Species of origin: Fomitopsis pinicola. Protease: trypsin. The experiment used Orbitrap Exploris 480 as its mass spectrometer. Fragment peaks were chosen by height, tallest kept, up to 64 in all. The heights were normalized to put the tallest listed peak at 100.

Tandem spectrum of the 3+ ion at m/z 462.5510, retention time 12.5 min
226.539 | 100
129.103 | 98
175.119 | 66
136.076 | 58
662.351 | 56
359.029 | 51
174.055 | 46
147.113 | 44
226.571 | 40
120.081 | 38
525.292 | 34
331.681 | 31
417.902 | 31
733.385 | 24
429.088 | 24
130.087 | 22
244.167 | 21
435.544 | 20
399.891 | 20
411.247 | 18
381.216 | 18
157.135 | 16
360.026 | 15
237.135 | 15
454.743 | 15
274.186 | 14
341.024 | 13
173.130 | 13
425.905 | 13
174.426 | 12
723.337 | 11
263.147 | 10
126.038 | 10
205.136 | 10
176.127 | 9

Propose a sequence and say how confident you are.
M(+15.99)NESFVHNHVR
Probability correct: 99%

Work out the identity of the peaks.
mz,ion
120.081,imm(F)
175.119,y1
263.147,y4^2
274.186,y2
331.681,y5^2
381.216,y6^2
411.247,y3
454.743,y7^2
525.292,y4
662.351,y5

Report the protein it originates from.
Serine/threonine-protein phosphatase (DAEQUDRAFT_730069, A0A165N8J7, Daedalea quercina), residues 272 to 282; the same sequence is also encoded elsewhere (other genes: 1).

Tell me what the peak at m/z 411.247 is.
Assignment for m/z 411.247: y3, i.e. the last 3 residues (HVR), charge 1+.

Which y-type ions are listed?
y1, y2, y3, y4, y5, y6 and y7.

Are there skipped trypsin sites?
Count: 0.